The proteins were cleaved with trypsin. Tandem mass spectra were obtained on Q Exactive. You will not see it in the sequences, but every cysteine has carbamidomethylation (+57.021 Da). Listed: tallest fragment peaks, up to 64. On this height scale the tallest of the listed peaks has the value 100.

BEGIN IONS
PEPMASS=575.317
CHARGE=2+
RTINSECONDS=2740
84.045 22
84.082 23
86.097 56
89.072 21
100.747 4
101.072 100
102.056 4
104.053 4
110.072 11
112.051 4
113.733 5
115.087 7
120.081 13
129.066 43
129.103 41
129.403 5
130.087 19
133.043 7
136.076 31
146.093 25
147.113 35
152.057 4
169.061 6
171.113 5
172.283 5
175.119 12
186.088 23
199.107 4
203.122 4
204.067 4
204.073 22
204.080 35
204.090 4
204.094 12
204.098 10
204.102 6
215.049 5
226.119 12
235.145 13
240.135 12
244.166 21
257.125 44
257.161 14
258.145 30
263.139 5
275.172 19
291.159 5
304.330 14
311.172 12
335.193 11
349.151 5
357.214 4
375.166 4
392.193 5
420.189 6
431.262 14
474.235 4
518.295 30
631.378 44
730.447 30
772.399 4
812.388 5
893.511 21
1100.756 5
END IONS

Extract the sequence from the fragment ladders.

For the precursor at m/z 575.317 in charge state 2+, the neutral mass is 1148.619 Da.

Starting from water plus a proton (19.018), the y series reads from the C-terminus:
y1 147.113: +128.095 = K
y2 275.172: +128.059 = Q
y ion 431.262: +156.090 = a gap (could be R, or G + V, in either order)
y ion 518.295: +87.033 = S
y ion 631.378: +113.083 = L/I
y ion 730.447: +99.069 = V
y ion 893.511: +163.064 = Y
Delta mass, final y ion to intact peptide (MH+): 256.12 = possibly Q + Q

The b ladder begins at 1.007 (a proton) and is read from the N-terminus:
b ion 129.066: +128.059 = a gap (could be Q, or A + G, in either order)
b ion 257.125: +128.059 = Q
b ion 420.189: +163.064 = Y

Reading, N- to C-terminus: {128.059}QYVLS{156.090}QK (unresolved stretches are given as masses). L = Leu or Ile.

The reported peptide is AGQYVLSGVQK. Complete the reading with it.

- AG: calculated 128.059, observed 128.059
- GV: calculated 156.090, observed 156.090
Total: 1148.619 Da calculated, 1148.619 Da from the precursor.

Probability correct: 0.99
Fragment assignments: imm(Q-NH3) = 84.045; imm(K-NH3) = 84.082; imm(L/I) = 86.097; a2 = 101.072; b2 = 129.066; y1-H2O = 129.103; y1-NH3 = 130.087; imm(Y) = 136.076; y1 = 147.113; internal GQ = 186.088; internal YV-CO = 235.145; b3 = 257.125; y2-H2O = 257.161; y2-NH3 = 258.145; internal YV = 263.139; y2 = 275.172; internal GQY = 349.151; y3-NH3 = 357.214; a4 = 392.193; b4 = 420.189; y4 = 431.262; y5 = 518.295; y6 = 631.378; y7 = 730.447; y8 = 893.511